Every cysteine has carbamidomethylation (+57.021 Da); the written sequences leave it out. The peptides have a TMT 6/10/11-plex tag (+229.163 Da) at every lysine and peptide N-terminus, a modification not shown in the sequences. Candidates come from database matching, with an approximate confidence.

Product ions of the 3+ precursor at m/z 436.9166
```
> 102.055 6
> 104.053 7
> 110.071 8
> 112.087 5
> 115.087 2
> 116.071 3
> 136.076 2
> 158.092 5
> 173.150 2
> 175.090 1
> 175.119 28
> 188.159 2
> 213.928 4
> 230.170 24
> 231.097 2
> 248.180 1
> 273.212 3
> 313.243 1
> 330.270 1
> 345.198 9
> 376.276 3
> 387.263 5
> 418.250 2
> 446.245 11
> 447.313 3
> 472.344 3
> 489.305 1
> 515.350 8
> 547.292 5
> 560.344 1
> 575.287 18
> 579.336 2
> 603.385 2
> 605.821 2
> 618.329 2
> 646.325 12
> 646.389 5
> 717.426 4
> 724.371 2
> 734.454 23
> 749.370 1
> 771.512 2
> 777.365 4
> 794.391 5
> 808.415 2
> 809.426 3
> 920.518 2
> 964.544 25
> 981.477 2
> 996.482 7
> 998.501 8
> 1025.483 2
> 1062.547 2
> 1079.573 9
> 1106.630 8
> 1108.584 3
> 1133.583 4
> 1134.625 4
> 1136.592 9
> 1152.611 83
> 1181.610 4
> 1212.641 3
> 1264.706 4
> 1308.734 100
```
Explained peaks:
mz,ion
102.06,immonium E
104.05,immonium M
112.09,immonium R-NH3
158.09,y1-NH3
175.12,y1
230.17,cleaved tag
345.20,b1
418.25,a2
446.25,b2
515.35,y2-NH3
547.29,a3
560.34,AMK internal
575.29,b3
618.33,a4
646.33,b4
646.39,y3-NH3
717.43,y4-NH3
734.45,y4
749.37,a5
777.37,b5
964.54,y6
1106.63,a6
1134.63,b6
1308.73,precursor
Peptide call: DTEAMKR, almost certain
Molecular formula: C49[13C]8H99N13[15N]2O17S
Calculated monoisotopic mass: 1307.7273 Da
Error: +0.5 ppm
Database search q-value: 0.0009
Source protein: Vinculin (VCL, P18206)
Location: 262-268
Order not fixed by the main ion series: none

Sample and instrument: The analysed material came from Homo sapiens. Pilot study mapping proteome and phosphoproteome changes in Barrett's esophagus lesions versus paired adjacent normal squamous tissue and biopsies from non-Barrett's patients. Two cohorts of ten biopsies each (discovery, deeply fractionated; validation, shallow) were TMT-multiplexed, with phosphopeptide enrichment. The protein sample was treated with trypsin for digestion. Acquisition was done on Q Exactive HF-X. These are deconvoluted peaks, so an ion of higher charge, the precursor included, can appear at its 1+ m/z.